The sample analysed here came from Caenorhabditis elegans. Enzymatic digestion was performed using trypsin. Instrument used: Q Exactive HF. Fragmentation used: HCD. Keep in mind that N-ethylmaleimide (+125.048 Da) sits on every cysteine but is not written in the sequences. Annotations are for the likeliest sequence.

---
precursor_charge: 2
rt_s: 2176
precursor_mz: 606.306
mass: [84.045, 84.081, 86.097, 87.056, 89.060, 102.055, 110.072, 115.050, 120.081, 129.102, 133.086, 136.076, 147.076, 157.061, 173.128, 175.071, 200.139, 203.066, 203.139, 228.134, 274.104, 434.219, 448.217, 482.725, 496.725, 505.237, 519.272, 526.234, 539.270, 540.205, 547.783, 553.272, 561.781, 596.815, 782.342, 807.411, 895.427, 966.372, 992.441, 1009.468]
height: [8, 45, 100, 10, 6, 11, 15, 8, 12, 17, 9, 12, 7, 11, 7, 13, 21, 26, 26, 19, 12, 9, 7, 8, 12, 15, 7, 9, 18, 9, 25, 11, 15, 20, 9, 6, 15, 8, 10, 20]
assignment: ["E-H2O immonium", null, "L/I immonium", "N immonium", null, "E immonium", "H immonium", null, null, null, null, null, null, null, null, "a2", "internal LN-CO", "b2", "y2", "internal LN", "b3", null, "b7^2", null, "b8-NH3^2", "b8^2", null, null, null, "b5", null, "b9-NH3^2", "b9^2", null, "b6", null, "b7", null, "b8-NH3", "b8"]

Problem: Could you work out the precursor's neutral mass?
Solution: Mass (neutral) 1210.597 Da, computed as (m/z − 1.00728) × 2.

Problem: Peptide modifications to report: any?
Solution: Yes. Reportable: a diglycine remnant of ubiquitin on K6.

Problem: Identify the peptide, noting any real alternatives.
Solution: SDAEHK[GG]LNLA
Conf.: near certain

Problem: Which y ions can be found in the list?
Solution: y2.